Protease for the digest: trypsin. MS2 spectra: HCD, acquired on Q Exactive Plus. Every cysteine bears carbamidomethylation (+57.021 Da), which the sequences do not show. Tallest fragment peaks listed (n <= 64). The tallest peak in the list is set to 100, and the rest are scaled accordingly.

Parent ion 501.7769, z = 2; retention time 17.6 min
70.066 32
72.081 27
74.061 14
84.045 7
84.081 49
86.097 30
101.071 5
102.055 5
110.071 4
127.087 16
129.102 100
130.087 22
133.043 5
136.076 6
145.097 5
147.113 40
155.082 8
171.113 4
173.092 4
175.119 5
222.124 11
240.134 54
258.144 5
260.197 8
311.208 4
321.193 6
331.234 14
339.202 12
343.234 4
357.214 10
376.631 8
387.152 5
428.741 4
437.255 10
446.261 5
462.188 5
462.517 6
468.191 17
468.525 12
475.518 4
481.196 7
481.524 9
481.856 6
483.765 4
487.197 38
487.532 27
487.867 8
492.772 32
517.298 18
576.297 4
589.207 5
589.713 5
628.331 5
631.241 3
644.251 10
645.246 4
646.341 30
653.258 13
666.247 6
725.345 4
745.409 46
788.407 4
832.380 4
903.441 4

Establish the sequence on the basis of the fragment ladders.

The precursor's neutral mass is 1001.539 Da, given m/z 501.7769 and charge 2+.

With water plus a proton (19.018) as the starting point, the y ladder from the C-terminus reads:
y1 147.113: +128.095 = K
y2 260.197: +113.084 = L/I
y3 331.234: +71.037 = A
y4 446.261: +115.027 = D
y5 517.298: +71.037 = A
y6 646.341: +129.043 = E
y7 745.409: +99.068 = V
Delta (MH+ - last y): 257.14 = a gap (could be E + K, or R + T, in either order)

b-ion ladder, read starting at the N-terminus, from a single proton (1.007):
b2 258.144: +257.137 = a gap (could be E + K, or R + T, in either order)
b3 357.214: +99.070 = V

The steps fix {257.137}VEADALK, where a mass stands for residues that they leave open. Mass does not tell L from I, so L stands for either.

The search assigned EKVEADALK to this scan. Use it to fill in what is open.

257.137 = EK (calculated 257.138)
Peptide mass: 1001.539 Da (calculated).

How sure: 0.99
Ion assignments: 72.081 is imm. V, 84.045 is imm. E-H2O, 84.081 is imm. K-NH3, 86.097 is imm. L/I, 102.055 is a1, 129.102 is y1-H2O, 130.087 is y1-NH3, 147.113 is y1, 240.134 is b2-H2O, 258.144 is b2, 260.197 is y2, 331.234 is y3, 339.202 is b3-H2O, 357.214 is b3, 387.152 is EADA internal, 428.741 is y8-NH3++, 437.255 is y8++, 446.261 is y4, 492.772 is p-H2O++, 517.298 is y5, 628.331 is y6-H2O, 646.341 is y6, 725.345 is b7-H2O, 745.409 is y7